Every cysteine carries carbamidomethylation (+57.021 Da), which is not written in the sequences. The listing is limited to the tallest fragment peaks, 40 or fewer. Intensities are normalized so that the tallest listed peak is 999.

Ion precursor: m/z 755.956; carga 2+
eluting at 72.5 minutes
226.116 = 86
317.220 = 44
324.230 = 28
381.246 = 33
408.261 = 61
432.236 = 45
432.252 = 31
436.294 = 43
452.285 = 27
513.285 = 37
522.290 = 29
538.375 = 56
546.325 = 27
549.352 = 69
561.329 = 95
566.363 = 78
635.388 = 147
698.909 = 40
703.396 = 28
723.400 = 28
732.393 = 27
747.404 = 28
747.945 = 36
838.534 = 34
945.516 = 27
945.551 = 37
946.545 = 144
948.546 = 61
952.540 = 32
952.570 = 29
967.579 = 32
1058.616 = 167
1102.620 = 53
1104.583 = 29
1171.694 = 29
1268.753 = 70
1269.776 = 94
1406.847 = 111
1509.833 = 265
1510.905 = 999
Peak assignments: 317.220: y(3) +GLK, 432.252: y(4) +N(+0.98), 945.551: y(9), 1058.616: y(10) +L, 1171.694: y(11) +I, 1268.753: y(12) +P, 566.363: b(5), 226.116: b(2)-NH3, 948.546: b(9)-H2O
Candidate: NKPILGMVIIN(+0.98)GLK - 0.80
Measured neutral mass: 1509.897 Da

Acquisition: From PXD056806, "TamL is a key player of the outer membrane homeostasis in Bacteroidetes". organism=Flavobacterium johnsoniae. Sample conditions: medium: CYE medium. Enzyme used for proteolysis: trypsin. For these measurements the instrument was timsTOF Pro.